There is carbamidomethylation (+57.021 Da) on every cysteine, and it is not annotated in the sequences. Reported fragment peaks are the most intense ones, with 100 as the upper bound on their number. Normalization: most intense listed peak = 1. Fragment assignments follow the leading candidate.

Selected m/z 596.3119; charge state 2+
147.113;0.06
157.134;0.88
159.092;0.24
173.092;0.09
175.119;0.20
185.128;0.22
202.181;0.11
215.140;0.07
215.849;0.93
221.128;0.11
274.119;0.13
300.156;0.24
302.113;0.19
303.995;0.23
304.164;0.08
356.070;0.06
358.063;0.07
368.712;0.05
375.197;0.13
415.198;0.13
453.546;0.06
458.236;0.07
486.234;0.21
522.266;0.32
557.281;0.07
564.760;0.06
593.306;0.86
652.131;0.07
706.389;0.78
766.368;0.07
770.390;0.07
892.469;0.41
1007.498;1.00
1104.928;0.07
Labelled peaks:
| m/z | ion |
|---|---|
| 175.119 | y1 |
| 304.164 | y2 |
| 375.197 | y3 |
| 522.266 | y4 |
| 593.306 | y5 |
| 706.389 | y6 |
| 892.469 | y7 |
| 1007.498 | y8 |
| 185.128 | b2 |
| 300.156 | b3 |
| 486.234 | b4 |
| 157.134 | a2 |
| 274.119 | internal DW-CO |
| 302.113 | internal DW |
| 415.198 | internal IDW |
| 159.092 | imm(W) |
Likeliest peptide: AIDWLAFAER
Confidence: near certain
Mods: none
Formula: C56H82N14O15
Error: +0.7 ppm
Matched intensity: 72%
Observed mass: 1190.609 Da
Stretches of unproven order: A1-I2

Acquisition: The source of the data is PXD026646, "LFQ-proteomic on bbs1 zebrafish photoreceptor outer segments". The sample analysed here came from Danio rerio. Sample details: material: photoreceptor outer segments (retina); genotype: bbs1 knockout; time: adult, 5 months; extract: sucrose gradient enriched outer segments. Proteolysis was carried out with trypsin. The peptide ions were fragmented by HCD; the mass spectrometer was Q Exactive HF.